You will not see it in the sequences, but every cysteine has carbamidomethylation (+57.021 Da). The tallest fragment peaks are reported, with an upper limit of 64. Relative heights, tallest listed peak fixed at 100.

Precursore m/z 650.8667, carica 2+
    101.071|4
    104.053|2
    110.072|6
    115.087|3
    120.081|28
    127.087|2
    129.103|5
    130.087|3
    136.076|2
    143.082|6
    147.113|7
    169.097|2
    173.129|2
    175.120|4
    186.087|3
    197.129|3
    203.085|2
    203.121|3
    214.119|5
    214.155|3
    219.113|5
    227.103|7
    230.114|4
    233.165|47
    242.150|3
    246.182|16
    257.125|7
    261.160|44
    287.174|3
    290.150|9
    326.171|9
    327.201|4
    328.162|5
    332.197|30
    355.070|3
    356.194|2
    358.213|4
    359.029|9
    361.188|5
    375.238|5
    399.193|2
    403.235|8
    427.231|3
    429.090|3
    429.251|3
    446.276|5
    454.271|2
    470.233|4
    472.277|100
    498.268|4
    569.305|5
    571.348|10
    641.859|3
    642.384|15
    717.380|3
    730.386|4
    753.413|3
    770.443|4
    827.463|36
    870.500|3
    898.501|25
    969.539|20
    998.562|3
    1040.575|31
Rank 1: LFAAAGQAVPEVK (99%)
Modifications: none
Theoretical neutral mass: 1299.7187 Da
Explained intensity: 84%
Bonds covered: 10 of 12
Protein match: Chaperone protein HtpG (htpG, A0AB37VPK7)
Location: 553-565
Observed mass: 1299.719 Da
Order not shown by the fragments: L1-F2, P10-E11
Fragment ions:
    101.071|4 imm. Q
    104.053|2 n/a
    110.072|6 n/a
    115.087|3 int(AA-CO)
    120.081|28 imm. F
    127.087|2 n/a
    129.103|5 y1-H2O
    130.087|3 y1-NH3
    136.076|2 n/a
    143.082|6 int(AA)
    147.113|7 y1
    169.097|2 n/a
    173.129|2 n/a
    175.120|4 n/a
    186.087|3 int(GQ)
    197.129|3 int(VP)
    203.085|2 n/a
    203.121|3 n/a
    214.119|5 int(AAA)
    214.155|3 n/a
    219.113|5 int(FA)
    227.103|7 int(PE)
    230.114|4 n/a
    233.165|47 a2
    242.150|3 n/a
    246.182|16 y2
    257.125|7 int(AGQ)
    261.160|44 b2
    287.174|3 n/a
    290.150|9 int(FAA)
    326.171|9 int(VPE)
    327.201|4 n/a
    328.162|5 int(AAGQ)
    332.197|30 b3
    355.070|3 n/a
    356.194|2 int(GQAV)
    358.213|4 n/a
    359.029|9 n/a
    361.188|5 int(FAAA)
    375.238|5 a4
    399.193|2 n/a
    403.235|8 b4
    427.231|3 n/a
    429.090|3 n/a
    429.251|3 n/a
    446.276|5 n/a
    454.271|2 y4-H2O
    470.233|4 n/a
    472.277|100 y4
    498.268|4 n/a
    569.305|5 n/a
    571.348|10 y5
    641.859|3 precursor-H2O 2+
    642.384|15 y6
    717.380|3 n/a
    730.386|4 b8
    753.413|3 y7-NH3
    770.443|4 y7
    827.463|36 y8
    870.500|3 n/a
    898.501|25 y9
    969.539|20 y10
    998.562|3 n/a
    1040.575|31 y11

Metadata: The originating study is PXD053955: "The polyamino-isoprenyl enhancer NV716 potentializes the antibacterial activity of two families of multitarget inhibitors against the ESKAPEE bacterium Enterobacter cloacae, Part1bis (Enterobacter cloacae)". Species of origin: Enterobacter cloacae. Sample details: strain: ATCC 23355; material: cell lysate; extract: streptavidin enrichment of click-labelled proteins. Cleaved with trypsin. Instrument of acquisition: Q Exactive Plus. Processing: isotope clusters collapsed and converted to charge 1; other peaks left as measured.